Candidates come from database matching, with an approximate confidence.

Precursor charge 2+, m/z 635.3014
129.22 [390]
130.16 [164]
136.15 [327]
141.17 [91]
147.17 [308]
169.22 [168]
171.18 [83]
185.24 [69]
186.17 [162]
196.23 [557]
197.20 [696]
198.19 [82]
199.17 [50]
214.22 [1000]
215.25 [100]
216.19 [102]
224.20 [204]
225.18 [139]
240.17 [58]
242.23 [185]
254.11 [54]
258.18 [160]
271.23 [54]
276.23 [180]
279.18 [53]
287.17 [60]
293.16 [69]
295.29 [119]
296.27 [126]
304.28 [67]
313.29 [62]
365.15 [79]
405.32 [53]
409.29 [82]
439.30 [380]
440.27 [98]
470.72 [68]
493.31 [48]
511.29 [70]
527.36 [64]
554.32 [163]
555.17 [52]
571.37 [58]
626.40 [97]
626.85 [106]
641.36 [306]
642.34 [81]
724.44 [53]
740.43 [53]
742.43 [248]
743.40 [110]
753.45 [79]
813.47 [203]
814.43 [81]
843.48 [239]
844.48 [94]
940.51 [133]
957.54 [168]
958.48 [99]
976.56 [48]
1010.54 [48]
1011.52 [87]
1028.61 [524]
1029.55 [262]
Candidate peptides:
1. QIANTTSDYEK - 0.99
Molecular formula: C53H84N14O22
Theoretical neutral mass: 1268.5885 Da
Explained intensity: 66%
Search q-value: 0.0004
Peptide ends: one end was not made by the enzyme
Order taken from the database: none
Matched peaks:
129.22 → y(1)-H2O
136.15 → Imm-Y
147.17 → y(1)
214.22 → a(2)
224.20 → b(2)-H2O
242.23 → b(2)
258.18 → y(2)-H2O
276.23 → y(2)
295.29 → b(3)-H2O
296.27 → b(3)-NH3
313.29 → b(3)
409.29 → b(4)-H2O
439.30 → y(3)
440.27 → y(3) isotope
511.29 → b(5)-NH3
554.32 → y(4)
555.17 → y(4) isotope
571.37 → y(10)++
626.40 → precursor-H2O++
641.36 → y(5)
642.34 → y(5) isotope
724.44 → y(6)-H2O
742.43 → y(6)
743.40 → y(6) isotope
813.47 → b(8)-H2O
843.48 → y(7)
844.48 → y(7) isotope
940.51 → y(8)-NH3
957.54 → y(8)
958.48 → y(8) isotope
976.56 → b(9)-H2O
1010.54 → y(9)-H2O
1011.52 → y(9)-NH3
1028.61 → y(9)
1029.55 → y(9) isotope

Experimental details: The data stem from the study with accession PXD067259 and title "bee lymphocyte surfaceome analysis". The sample was taken from Apis mellifera. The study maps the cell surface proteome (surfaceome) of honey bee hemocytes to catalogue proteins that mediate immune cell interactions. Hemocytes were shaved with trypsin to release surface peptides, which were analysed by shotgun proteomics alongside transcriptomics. Peptides were generated by digestion with trypsin. The instrument in this experiment was Orbitrap Exploris 240; ions were fragmented by HCD. Expect fragment mass errors of up to 0.5 m/z.